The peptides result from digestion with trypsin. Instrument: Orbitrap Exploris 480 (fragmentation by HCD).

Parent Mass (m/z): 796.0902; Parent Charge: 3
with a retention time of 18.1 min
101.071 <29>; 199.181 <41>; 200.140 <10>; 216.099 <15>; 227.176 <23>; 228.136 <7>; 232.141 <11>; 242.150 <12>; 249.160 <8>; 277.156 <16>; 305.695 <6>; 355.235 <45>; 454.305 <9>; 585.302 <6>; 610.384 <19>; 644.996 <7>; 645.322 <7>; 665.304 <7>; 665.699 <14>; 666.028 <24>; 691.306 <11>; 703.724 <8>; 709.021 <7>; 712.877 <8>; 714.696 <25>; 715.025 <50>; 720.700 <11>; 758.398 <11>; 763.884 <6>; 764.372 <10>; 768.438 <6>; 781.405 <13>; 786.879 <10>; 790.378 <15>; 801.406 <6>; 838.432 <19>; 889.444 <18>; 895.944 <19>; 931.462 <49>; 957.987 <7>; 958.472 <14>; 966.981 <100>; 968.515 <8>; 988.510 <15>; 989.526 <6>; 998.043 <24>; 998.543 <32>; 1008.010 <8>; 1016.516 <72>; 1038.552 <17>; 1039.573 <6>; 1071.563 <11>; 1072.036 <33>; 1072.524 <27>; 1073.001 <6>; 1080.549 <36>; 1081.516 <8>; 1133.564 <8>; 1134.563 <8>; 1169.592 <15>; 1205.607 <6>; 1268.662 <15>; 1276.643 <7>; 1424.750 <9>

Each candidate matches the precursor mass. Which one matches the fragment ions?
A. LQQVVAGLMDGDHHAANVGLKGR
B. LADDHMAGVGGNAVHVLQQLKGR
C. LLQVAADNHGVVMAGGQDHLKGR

LLQVAADNHGVVMAGGQDHLKGR, listed as C.

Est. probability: 99%
Fragment ions:
m/z 101.071: imm Q
m/z 199.181: a2
m/z 200.140: QV-CO internal
m/z 227.176: b2
m/z 228.136: QV internal
m/z 232.141: y2
m/z 242.150: LQ internal
m/z 305.695: y5²⁺
m/z 355.235: b3
m/z 454.305: b4
m/z 585.302: y11²⁺
m/z 610.384: y5
m/z 712.877: y14²⁺
m/z 720.700: y21³⁺
m/z 758.398: b16-H2O²⁺
m/z 781.405: y15²⁺
m/z 838.432: y16²⁺
m/z 895.944: y17²⁺
m/z 931.462: y18²⁺
m/z 957.987: y19-H2O²⁺
m/z 958.472: y19-NH3²⁺
m/z 966.981: y19²⁺
m/z 1008.010: y20-NH3²⁺
m/z 1016.516: y20²⁺
m/z 1038.552: y10
m/z 1072.036: y21-NH3²⁺
m/z 1080.549: y21²⁺
m/z 1169.592: y11
m/z 1268.662: y12
m/z 1424.750: y14